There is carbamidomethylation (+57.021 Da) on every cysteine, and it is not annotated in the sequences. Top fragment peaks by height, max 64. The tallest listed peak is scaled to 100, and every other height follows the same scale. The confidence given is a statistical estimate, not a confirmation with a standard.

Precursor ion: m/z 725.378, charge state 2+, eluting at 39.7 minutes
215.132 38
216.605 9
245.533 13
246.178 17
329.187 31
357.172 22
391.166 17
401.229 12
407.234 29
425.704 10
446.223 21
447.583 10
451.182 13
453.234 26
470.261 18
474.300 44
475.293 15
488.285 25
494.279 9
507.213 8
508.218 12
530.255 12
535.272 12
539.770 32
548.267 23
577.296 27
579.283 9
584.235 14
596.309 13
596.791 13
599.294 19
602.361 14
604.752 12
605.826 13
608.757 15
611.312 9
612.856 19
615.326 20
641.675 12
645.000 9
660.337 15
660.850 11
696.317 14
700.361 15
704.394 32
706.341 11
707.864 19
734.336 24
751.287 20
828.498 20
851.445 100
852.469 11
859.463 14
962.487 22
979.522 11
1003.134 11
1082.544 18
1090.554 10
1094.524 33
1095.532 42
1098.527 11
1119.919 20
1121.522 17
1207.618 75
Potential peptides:
#1 EILDQFTEEVVK (prob. 0.99)
PTMs: none | Elemental formula: C65H104N14O23 | Intensity explained: 36% | Precursor neutral mass: 1448.741 Da
What each peak is: 851.445 (y7+), 1207.618 (y10+), 474.300 (y4+), 1095.532 (y9+ 13C), 1094.524 (y9+), 704.394 (y6+), 453.234 (b4-H2O+), 962.487 (y8-NH3+), 357.172 (int. LDQ), 599.294 (b5+), 246.178 (y2+), 660.850 (y11++), 979.522 (y8+)

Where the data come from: Source species: Ovis aries. Proteomic profiling of biodegradable small-diameter tissue-engineered vascular grafts explanted from the sheep carotid artery after long-term implantation, to find molecular signatures of graft remodelling or failure. Grafts are compared with intact contralateral carotid arteries from the same animals. The protease used was trypsin. Which instrument? timsTOF Pro.